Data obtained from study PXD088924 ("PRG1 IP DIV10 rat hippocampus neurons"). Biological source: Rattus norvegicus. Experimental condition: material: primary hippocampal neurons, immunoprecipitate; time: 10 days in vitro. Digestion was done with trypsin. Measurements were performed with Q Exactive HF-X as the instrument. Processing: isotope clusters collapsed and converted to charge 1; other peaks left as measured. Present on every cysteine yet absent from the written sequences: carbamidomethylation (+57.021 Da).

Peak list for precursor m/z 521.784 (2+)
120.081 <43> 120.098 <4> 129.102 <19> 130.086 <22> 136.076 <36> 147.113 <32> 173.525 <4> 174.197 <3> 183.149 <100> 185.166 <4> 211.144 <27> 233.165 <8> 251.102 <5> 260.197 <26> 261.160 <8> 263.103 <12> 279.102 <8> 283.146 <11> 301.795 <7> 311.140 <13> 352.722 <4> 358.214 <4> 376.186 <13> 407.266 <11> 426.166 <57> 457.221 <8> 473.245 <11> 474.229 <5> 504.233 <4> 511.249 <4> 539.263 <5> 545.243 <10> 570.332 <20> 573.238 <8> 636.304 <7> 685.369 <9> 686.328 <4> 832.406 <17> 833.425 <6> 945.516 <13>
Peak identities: 147.113 is y1 +K; 260.197 is y2 +I; 407.266 is y3 +F; 570.332 is y4 +Y; 945.516 is y7 +LFD; 211.144 is b2 +PL; 358.214 is b3 +F; 473.245 is b4 +D; 636.304 is b5 +Y; 129.102 is y1-H2O; 130.086 is y1-NH3; 183.149 is a2; 233.165 is int. LF-CO; 261.160 is int. LF; 263.103 is int. FD; 283.146 is int. YF-CO; 311.140 is int. YF; 376.186 is int. LFD; 426.166 is int. FDY; 573.238 is int. FDYF; 120.081 is immonium F; 136.076 is immonium Y
Call: PLFDYFIK [secure]
Cleavages seen: 7 of 7
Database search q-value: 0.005